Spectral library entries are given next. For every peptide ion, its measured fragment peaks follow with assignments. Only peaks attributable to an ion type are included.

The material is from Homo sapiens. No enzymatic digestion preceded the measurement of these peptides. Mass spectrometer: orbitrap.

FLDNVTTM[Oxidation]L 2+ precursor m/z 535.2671
74.061	54	imm T
86.097	836	imm L/I
120.081	999	imm F
132.102	268	y1
215.140	225	y2-64
230.077	108	int DN
233.165	819	a2
249.090	112	int TM[Oxidation]
261.128	62	y2-18
261.160	194	b2
279.138	354	y2
329.147	114	int DNV
350.138	38	int TTM[Oxidation]
376.185	64	b3
380.186	136	y3
481.234	84	y4
490.232	163	b4
561.300	83	a5
572.272	65	b5-17
589.298	211	b5
672.337	36	b6-18
745.375	170	y7-64
How sure: 99%

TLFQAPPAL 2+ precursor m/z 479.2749
70.066	999	imm P
86.097	881	imm L/I
101.072	56	imm Q
120.081	157	imm F
132.102	501	y1
169.098	73	int AP
187.144	444	a2
203.139	88	y2
215.140	185	b2
266.150	145	int APP
276.133	99	int FQ
300.192	216	y3
397.249	684	y4
543.298	74	b5-18
561.302	427	b5
658.355	60	b6
How sure: 98%